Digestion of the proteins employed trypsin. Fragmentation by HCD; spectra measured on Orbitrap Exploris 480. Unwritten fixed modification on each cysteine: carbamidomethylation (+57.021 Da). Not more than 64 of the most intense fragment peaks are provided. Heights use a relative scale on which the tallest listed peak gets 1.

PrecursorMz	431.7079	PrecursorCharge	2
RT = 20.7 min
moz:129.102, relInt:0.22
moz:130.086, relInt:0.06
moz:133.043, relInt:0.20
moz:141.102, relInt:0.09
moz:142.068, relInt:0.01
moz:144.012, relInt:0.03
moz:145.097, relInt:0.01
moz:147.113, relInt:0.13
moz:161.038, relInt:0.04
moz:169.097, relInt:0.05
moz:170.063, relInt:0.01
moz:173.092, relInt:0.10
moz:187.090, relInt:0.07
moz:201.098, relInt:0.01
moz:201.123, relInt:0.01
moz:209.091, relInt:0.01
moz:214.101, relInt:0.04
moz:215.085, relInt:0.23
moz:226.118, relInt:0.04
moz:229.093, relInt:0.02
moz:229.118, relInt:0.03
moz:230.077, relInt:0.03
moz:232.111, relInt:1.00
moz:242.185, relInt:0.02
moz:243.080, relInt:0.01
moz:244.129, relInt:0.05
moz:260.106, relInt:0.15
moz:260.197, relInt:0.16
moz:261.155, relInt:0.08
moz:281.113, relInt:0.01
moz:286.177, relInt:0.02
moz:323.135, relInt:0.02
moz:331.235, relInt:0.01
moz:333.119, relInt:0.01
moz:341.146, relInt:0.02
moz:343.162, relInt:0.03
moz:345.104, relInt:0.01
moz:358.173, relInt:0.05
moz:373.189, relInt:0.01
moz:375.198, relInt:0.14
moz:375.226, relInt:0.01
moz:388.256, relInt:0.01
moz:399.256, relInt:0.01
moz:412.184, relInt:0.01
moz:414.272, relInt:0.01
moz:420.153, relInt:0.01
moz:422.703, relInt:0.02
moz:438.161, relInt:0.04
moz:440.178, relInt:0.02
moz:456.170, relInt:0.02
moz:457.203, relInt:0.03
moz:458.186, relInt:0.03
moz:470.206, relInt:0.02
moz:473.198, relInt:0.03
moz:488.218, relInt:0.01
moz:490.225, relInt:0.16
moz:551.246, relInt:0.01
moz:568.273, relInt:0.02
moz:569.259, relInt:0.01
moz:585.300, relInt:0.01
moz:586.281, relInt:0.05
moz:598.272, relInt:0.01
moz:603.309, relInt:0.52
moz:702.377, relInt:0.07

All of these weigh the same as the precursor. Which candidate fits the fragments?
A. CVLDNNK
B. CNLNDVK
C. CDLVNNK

Candidate A: CVLDNNK. b and y ions matched in the spectrum: 9 for A, 2 for B and 5 for C.

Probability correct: 0.99
Ion assignments:
- y1, 147.11
- y2, 261.16
- y3, 375.20
- y4, 490.23
- y5, 603.31
- y6, 702.38
- b2, 260.11
- b3, 373.19
- b4, 488.22
- y1-H2O, 129.10
- y1-NH3, 130.09
- y2-NH3, 244.13
- y3-NH3, 358.17
- y4-NH3, 473.20
- y5-H2O, 585.30
- y5-NH3, 586.28
- b4-H2O, 470.21
- a1, 133.04
- a2, 232.11
- prec-H2O++, 422.70
- int NN-CO, 201.10
- int LD-CO, 201.12
- int NN, 229.09
- int LD, 229.12
- int DN, 230.08
- int LDN, 343.16
- int LDNN, 457.20